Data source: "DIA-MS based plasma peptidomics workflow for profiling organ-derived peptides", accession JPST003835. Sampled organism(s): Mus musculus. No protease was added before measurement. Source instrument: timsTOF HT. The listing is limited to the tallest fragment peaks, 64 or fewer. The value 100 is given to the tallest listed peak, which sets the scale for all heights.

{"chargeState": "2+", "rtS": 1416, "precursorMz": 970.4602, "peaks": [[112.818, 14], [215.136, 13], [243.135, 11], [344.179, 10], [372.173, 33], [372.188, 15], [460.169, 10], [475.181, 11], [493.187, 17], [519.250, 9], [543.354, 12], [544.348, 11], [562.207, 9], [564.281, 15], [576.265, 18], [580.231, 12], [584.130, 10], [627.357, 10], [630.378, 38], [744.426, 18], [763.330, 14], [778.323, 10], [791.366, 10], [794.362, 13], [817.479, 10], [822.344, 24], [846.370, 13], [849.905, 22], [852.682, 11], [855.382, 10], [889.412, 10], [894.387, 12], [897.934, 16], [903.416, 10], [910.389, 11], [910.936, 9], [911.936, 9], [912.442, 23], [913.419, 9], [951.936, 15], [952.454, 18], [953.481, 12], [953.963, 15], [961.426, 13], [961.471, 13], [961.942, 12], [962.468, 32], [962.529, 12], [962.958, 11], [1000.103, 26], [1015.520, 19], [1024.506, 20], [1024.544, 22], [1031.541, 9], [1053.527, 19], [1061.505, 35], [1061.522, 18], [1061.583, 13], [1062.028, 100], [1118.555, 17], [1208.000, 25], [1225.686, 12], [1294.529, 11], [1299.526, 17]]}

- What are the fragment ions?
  {"543.354": "y_5", "630.378": "y_6", "744.426": "y_7", "1031.541": "y_10", "1118.555": "y_11", "243.135": "b_2", "372.173": "b_3", "519.250": "b_4", "822.344": "b_7", "855.382": "b_16(2+)", "911.936": "b_17(2+)", "846.370": "b_16-H2O(2+)", "903.416": "b_17-NH3(2+)", "215.136": "a_2", "344.179": "a_3", "794.362": "a_7", "961.471": "precursor-H2O(2+)", "961.942": "precursor-NH3(2+)"}

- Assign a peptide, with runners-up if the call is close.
  IEEFSSESSEANSPKSIV, almost certain

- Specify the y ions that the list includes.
  y5, y6, y7, y10 and y11.

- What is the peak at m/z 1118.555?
  m/z 1118.555 = y_11; the last 11 residues (SSEANSPKSIV), charge 1+.